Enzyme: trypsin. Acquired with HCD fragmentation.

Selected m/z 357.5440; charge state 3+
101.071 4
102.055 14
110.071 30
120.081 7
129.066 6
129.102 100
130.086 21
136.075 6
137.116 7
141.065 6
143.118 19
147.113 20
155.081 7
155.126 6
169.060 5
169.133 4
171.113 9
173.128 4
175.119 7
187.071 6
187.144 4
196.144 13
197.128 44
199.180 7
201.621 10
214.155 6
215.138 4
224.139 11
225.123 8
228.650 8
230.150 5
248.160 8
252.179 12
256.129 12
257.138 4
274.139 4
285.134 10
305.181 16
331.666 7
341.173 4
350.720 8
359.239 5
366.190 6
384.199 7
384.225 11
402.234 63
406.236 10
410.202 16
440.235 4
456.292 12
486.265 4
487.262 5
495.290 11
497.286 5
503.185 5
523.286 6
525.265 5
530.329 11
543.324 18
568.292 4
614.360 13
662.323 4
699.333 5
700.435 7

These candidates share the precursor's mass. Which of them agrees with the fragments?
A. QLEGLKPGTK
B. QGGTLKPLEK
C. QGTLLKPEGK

A, peptide QLEGLKPGTK. Matched b and y ion counts: 8 for A, 1 for B and 1 for C.

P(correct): 0.99
Peak labels:
  129.10 y1-H2O
  402.23 y4
  130.09 y1-NH3
  147.11 y1
  305.18 y3
  410.20 b4-H2O
  102.06 imm E
  256.13 int PGT
  530.33 y5
  224.14 b2-H2O
  384.23 y4-H2O
  201.62 y4^2
  406.24 y8-H2O^2
  225.12 b2-NH3
  350.72 y7^2
  248.16 y2
  700.44 y7
  523.29 b5-H2O
  214.16 a2
  230.15 y2-H2O
  101.07 a1